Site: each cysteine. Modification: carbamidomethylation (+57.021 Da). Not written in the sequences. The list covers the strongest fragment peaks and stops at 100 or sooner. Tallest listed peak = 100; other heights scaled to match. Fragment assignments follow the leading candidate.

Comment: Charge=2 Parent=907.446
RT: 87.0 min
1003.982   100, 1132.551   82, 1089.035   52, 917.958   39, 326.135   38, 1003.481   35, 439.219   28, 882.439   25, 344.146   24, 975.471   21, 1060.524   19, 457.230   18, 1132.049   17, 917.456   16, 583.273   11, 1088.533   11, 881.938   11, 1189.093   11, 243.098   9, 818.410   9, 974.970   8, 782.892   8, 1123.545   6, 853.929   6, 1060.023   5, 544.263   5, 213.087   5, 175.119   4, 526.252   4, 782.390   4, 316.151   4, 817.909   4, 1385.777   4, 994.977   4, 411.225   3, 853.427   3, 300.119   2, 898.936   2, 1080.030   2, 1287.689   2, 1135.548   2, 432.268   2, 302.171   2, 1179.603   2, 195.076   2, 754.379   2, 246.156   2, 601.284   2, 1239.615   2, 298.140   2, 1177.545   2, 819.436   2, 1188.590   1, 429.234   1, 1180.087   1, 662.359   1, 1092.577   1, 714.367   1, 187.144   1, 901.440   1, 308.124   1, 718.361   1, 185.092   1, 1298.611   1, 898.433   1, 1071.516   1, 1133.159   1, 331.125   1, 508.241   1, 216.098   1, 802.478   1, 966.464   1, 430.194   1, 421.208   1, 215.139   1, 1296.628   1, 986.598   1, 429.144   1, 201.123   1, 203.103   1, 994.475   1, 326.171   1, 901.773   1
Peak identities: 175.119 -> y1 +R, 246.156 -> y2 +A, 819.436 -> y7, 1092.577 -> y10 +SSV, 1179.603 -> y11 +S, 898.433 -> precursor-18^2, 898.936 -> precursor-17^2
Top candidate: QLDDYSSSVANFLQAR
Certainty: probable, 90%
Mods: none | Chemical formula: C78H120N22O28 | Theoretical neutral mass: 1812.8642 Da | Intensity explained: 2% | Bonds covered: 5 of 15 | Neutral mass: 1812.877 Da

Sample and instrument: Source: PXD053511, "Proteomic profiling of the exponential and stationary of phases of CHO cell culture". The sample analysed here came from Cricetulus griseus. Recorded for this sample: strain: CHO-K1GS (non-antibody producing); material: cell pellet; medium: CD FortiCHO with 4 mM L-glutamine; treatment: cycloheximide before harvest; dose: 100 µg/ml for 5 min; time: 96 h (exponential phase). Enzymatic digestion was performed using trypsin. The instrument was Orbitrap Eclipse, and the fragmentation method was HCD.